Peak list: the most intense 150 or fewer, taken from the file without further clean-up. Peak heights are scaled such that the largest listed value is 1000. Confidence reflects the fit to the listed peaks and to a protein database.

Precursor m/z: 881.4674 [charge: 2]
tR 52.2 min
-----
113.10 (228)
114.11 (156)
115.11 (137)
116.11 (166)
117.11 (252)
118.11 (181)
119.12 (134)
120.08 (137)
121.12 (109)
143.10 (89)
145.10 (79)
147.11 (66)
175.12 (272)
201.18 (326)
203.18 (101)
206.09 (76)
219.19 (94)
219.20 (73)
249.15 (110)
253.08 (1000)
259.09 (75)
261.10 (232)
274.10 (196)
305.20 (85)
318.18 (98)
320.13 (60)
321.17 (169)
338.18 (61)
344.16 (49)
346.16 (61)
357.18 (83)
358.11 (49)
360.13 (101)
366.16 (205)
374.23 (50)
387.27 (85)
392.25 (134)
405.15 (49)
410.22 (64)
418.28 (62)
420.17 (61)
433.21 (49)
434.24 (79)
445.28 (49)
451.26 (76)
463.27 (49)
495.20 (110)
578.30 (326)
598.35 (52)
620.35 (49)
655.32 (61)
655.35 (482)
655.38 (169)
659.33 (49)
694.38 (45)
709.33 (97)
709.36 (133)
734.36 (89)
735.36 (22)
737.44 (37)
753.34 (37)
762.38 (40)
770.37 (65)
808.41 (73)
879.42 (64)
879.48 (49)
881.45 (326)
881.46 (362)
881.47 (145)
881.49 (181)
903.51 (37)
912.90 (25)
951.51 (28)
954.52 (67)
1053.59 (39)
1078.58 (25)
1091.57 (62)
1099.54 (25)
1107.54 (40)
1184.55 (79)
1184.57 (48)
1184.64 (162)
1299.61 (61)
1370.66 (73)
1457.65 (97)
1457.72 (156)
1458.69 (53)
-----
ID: (itraq8)-SADMVALDGFLYR (high, 99%)
PTMs: an iTRAQ 8-plex tag on the N-terminus
Molecular formula: C72[13C]7H124N19[15N]O23S
Theoretical neutral mass: 1760.9074 Da
Precursor mass error: +7.3 ppm
Bonds covered: 10 of 12
Stretches of unproven order: A6-L7, G9-F10
Annotated peaks: tag reporter at 113.10, tag reporter at 114.11, tag reporter at 115.11, tag reporter at 116.11, tag reporter at 117.11, tag reporter at 118.11, tag reporter at 119.12, tag reporter at 121.12, y1 at 175.12, y2 at 338.18, b1 at 392.25, y3-NH3 at 434.24, y3 at 451.26, b3 at 578.30, y5 at 655.35, b4 at 709.33, y6-NH3 at 753.34, y6 at 770.37, b5 at 808.41, prec^2 at 881.45, b8 at 1107.54, y11 at 1299.61, y12 at 1370.66

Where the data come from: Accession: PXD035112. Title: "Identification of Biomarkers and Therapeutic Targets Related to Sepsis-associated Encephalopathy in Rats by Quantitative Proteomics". Taxonomy: Rattus norvegicus. Whole brains (3 pooled per tube) lysed in SDS buffer, reduced, alkylated, trypsin digested, iTRAQ 8-plex labelled, high-pH reversed-phase fractionated into 12 fractions, nano-LC C18 with data-dependent acquisition on a TripleTOF 5600. Conditions of this sample: strain: Sprague-Dawley; material: whole brain tissue; time: 24 h after surgery; mixed groups: cecal ligation and puncture sepsis and sham surgery. Proteins were subjected to digestion with trypsin. Data acquired on TripleTOF 5600.